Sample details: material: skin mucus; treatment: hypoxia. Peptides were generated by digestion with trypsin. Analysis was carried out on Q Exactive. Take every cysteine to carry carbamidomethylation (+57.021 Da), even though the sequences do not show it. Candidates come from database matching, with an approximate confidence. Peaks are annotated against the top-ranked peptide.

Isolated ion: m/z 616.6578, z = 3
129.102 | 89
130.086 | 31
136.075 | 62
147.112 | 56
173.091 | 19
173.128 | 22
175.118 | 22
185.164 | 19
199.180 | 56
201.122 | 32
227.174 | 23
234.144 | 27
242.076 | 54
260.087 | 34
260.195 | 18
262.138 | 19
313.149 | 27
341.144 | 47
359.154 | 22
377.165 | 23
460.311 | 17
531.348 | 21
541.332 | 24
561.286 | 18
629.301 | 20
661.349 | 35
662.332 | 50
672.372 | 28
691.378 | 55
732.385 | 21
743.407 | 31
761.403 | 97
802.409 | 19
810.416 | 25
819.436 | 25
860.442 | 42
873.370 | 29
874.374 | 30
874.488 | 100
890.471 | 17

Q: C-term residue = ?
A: Residue: lysine (K).

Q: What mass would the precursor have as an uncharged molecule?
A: (m/z − 1.00728) × 3 = 1846.952 Da.

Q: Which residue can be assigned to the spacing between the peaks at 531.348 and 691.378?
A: Spacing 160.030 -> cysteine (C) with carbamidomethylation, residue mass 160.031.

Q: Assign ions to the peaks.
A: y1-H2O = 129.102 | y1-NH3 = 130.086 | y1 = 147.112 | y2 = 260.195 | y4 = 460.311 | y5 = 531.348 | b5 = 541.332 | b6 = 672.372 | y6 = 691.378 | b7 = 743.407 | y7-NH3 = 802.409 | y7 = 819.436 | y16^2+ = 860.442 | y8 = 890.471

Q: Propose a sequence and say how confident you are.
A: KLALDMATNAQCASLLK
Match confidence: 90%